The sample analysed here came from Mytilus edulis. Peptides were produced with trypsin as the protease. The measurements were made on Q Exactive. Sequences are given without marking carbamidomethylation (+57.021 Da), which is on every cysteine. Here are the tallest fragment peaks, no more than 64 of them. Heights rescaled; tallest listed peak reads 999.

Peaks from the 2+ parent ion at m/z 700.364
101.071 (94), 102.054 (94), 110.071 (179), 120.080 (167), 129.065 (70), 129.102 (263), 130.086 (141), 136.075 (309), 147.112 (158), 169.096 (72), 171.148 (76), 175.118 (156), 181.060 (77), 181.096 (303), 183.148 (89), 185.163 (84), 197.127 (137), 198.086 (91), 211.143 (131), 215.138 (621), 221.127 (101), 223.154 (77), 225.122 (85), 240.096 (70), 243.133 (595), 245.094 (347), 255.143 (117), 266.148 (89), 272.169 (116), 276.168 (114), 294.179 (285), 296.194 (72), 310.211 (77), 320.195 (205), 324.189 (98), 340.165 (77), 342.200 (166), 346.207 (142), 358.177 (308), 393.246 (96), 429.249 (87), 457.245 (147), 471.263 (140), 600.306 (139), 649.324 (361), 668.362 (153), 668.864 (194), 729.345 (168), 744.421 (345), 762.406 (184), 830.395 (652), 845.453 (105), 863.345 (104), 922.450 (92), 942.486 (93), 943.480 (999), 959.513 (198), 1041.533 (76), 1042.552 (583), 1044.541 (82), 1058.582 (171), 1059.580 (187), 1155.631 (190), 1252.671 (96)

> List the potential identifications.
M(+15.99)PLVITEEQAPR
Estimated probability: 0.99

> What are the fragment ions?
  175.118 y1
  272.169 y2
  471.263 y4
  600.306 y5
  729.345 y6
  830.395 y7
  943.480 y8
  1042.552 y9
  1155.631 y10
  1252.671 y11
  245.094 b2
  358.177 b3
  457.245 b4
  255.143 y2-NH3
  181.096 b2-CH4SO
  294.179 b3-CH4SO
  340.165 b3-H2O
  393.246 b4-CH4SO
  429.249 a4
  668.362 parent-CH4SO^2+
  310.211 int PLV
  101.071 imm(Q)
  102.054 imm(E)
  668.864 parent-CH4SO^2+ 13C

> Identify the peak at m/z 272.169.
m/z 272.169 is identified as y2, representing the last 2 residues (PR), charge 1+.

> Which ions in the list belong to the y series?
y1, y2, y4, y5, y6, y7, y8, y9, y10 and y11.

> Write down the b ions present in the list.
b2, b3 and b4.

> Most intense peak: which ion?
The m/z 943.480 peak is y8, meaning the last 8 residues (ITEEQAPR), charge 1+.